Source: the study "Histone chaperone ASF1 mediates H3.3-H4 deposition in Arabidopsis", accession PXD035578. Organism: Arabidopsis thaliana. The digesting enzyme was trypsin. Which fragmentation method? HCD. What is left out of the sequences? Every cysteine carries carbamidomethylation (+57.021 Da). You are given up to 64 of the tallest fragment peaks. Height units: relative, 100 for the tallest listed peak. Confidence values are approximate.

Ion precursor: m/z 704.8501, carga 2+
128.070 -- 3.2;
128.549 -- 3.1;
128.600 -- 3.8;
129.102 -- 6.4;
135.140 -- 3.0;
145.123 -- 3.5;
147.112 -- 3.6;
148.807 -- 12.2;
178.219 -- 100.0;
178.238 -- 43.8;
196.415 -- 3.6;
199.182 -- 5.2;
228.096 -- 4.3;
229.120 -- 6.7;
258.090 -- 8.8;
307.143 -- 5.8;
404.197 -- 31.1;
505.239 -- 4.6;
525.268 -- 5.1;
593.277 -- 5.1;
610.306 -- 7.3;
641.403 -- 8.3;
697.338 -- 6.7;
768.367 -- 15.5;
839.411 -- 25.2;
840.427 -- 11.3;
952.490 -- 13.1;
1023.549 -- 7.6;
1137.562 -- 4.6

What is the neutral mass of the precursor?
It is 1407.686 Da, since (m/z − 1.00728) × 2 gives that value.

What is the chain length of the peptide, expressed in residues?
Residue count: 14.

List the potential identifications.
{"GDVNALAASPSHNR": 0.99}

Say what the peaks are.
839.411: y8
768.367: y7
952.490: y9
1023.549: y10
610.306: y5
697.338: y6
593.277: y5-NH3
1137.562: y11